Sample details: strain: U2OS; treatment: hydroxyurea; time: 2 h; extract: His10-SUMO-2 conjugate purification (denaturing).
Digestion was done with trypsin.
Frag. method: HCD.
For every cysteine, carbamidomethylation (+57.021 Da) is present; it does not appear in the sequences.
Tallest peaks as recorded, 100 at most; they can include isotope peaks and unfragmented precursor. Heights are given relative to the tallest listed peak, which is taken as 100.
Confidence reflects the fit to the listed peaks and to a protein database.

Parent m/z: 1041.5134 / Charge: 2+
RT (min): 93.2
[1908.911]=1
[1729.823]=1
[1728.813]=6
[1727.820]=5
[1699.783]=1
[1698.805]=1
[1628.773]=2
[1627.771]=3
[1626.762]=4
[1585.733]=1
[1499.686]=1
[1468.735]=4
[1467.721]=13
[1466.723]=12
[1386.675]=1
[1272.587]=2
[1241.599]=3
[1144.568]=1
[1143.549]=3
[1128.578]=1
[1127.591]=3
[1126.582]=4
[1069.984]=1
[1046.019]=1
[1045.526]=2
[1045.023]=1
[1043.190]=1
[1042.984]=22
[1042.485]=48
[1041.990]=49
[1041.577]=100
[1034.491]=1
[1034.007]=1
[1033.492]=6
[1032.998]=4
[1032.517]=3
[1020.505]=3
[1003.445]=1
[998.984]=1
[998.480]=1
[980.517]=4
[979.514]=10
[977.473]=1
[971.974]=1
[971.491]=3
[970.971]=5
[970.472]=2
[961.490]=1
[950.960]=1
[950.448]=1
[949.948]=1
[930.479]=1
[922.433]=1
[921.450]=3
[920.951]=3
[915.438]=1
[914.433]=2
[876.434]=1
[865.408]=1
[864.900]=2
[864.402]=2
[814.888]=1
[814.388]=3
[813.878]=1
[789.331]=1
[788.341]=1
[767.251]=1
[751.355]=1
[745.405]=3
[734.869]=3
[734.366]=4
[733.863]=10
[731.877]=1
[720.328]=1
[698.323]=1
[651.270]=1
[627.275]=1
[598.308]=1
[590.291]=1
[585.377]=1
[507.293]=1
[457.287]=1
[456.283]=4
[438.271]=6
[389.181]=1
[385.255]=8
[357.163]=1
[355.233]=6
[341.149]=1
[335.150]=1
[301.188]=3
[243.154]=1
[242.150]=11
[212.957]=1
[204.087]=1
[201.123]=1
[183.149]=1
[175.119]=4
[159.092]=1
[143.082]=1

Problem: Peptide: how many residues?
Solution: A total of 17 residues.

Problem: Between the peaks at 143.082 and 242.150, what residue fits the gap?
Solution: The residue mass of valine (V) is 99.068, which matches the gap of 99.068.

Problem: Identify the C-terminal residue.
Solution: Arginine, R.

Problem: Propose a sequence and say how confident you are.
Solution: [Carbamyl]-VVITCPQDFPHCSIPLR
Confidence: secure

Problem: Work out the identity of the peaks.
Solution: 143.082: b1, 175.119: y1, 201.123: internal SI, 242.150: b2, 243.154: b2 M+1, 355.233: b3, 385.255: y3, 438.271: b4-H2O, 456.283: b4, 457.287: b4 M+1, 585.377: y5, 598.308: b5-H2O, 733.863: y12++, 734.366: y12++ M+1, 734.869: y12++ M+2, 745.405: y6, 813.878: y13++, 864.402: y14++, 864.900: y14++ M+1, 865.408: y14++ M+2, 920.951: y15++, 921.450: y15++ M+1, 961.490: y8-H2O, 970.472: y16++, 970.971: y16++ M+1, 979.514: y8, 980.517: y8 M+1, 1032.517: parent-H2O++, 1032.998: parent-NH3++, 1033.492: parent-NH3++ M+1, 1126.582: y9, 1127.591: y9 M+1, 1241.599: y10, 1466.723: y12, 1467.721: y12 M+1, 1468.735: y12 M+2, 1626.762: y13, 1627.771: y13 M+1, 1628.773: y13 M+2, 1727.820: y14, 1728.813: y14 M+1, 1729.823: y14 M+2

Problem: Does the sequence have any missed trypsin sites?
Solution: Missed sites: 0.

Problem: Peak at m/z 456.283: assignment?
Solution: Ion: b4. m/z: 456.283. Corresponds to the first 4 residues (VVIT), charge 1+.